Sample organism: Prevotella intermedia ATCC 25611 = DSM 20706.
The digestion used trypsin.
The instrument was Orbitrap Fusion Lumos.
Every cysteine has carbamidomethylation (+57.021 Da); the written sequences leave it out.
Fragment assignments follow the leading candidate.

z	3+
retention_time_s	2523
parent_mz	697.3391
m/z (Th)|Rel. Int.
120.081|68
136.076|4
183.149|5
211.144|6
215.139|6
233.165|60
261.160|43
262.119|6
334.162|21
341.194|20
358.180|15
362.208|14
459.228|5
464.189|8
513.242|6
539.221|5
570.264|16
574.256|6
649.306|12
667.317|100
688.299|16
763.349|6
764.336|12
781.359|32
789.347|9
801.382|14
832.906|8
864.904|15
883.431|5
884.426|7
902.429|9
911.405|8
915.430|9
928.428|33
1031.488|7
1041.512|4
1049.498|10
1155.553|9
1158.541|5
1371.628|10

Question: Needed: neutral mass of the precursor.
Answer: 2088.995 Da, calculated as (m/z − 1.00728) × 3.

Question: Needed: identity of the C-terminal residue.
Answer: Lysine, symbol K.

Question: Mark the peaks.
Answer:
120.081 → F immonium
183.149 → internal PL-CO
211.144 → internal PL
215.139 → internal LT
233.165 → a2+
261.160 → b2+
262.119 → internal FN
334.162 → y7++
341.194 → y3+
358.180 → internal PLM(ox)
362.208 → b3+
459.228 → internal TPLM(ox)
464.189 → internal PGGDH
513.242 → y5+
570.264 → y6+
574.256 → internal PLM(ox)SE
649.306 → y7-H2O+
667.317 → y7+
688.299 → internal PLM(ox)SEN
763.349 → y8-H2O+
764.336 → y8-NH3+
781.359 → y8+
832.906 → y16-CH4SO++
864.904 → y16++
883.431 → y17-CH4SO++
911.405 → y9-NH3+
915.430 → y17++
928.428 → y9+
1031.488 → b9-H2O+
1041.512 → y10+
1049.498 → b9+
1155.553 → y11+
1371.628 → y13+

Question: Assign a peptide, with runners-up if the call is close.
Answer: FLTPLM(ox)SENIFNPGGDHGK
Conf.: confident, 99%

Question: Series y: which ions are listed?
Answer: y3, y5, y6, y7, y8, y9, y10, y11, y13, y16 and y17.